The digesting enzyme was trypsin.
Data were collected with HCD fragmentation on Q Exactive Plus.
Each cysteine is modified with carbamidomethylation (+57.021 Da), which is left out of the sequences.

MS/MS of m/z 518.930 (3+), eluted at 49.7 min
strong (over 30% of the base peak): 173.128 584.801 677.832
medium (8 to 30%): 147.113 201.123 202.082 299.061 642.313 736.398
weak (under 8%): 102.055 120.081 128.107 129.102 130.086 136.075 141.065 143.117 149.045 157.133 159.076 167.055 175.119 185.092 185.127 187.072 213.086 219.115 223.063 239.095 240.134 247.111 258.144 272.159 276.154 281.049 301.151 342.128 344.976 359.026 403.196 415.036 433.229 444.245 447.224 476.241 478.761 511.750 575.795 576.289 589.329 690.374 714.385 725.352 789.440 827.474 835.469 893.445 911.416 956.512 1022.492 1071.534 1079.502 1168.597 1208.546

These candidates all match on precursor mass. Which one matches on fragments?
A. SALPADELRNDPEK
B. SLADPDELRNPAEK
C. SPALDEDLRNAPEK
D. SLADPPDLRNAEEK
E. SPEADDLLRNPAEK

Answer: B
Matching the b and y ions to the spectrum gives 5 for A, 14 for B, 7 for C, 11 for D and 6 for E.

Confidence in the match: 0.99
Peak identities: a2 173.128 | y10^2+ 584.801 | y12^2+ 677.832 | b2 201.123 | y1 147.113 | y11^2+ 642.313 | y8^2+ 478.761 | y1-H2O 129.102 | y1-NH3 130.086 | y2-H2O 258.144 | y2 276.154 | y10-NH3^2+ 576.289 | y4 444.245 | y10-H2O^2+ 575.795 | int. DP 213.086 | int. PDELRN 725.352 | y10 1168.597 | int. AD-CO 159.076 | y7 827.474 | int. PDE 342.128 | y9 1071.534 | int. AD 187.072 | b3 272.159 | y8 956.512 | int. LA-CO 157.133 | int. LA 185.127 | int. DP-CO 185.092 | y6 714.385 | immonium E 102.055